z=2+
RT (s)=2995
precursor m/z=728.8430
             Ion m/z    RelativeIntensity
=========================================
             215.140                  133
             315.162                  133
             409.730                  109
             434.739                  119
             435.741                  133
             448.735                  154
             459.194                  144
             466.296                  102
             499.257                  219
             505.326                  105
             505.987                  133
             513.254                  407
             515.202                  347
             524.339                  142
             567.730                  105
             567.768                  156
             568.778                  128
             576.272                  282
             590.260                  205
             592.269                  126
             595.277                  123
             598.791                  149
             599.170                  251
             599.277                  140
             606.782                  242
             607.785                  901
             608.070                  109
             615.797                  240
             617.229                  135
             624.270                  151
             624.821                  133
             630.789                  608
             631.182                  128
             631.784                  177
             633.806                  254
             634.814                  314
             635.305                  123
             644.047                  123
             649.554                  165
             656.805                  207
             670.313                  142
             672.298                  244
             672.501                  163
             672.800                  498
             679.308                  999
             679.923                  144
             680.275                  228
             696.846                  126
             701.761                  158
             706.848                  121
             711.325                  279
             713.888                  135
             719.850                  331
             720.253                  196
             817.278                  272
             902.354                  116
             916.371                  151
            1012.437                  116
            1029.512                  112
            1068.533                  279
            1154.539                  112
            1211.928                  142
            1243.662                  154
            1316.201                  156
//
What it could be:
1. LGGSLIVAFEGC(cam)PV with a calcium ion in place of two protons (+37.947 Da); the site is not settled: tentative, 40%
Explained peaks: y2 at 215.140; b4 at 315.162; y5 at 599.170; parent-H2O^2 at 719.850; y7 at 817.278; y8 at 916.371

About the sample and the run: Origin (species): Ovis aries. Digestion was done with trypsin. Instrument of acquisition: timsTOF Pro.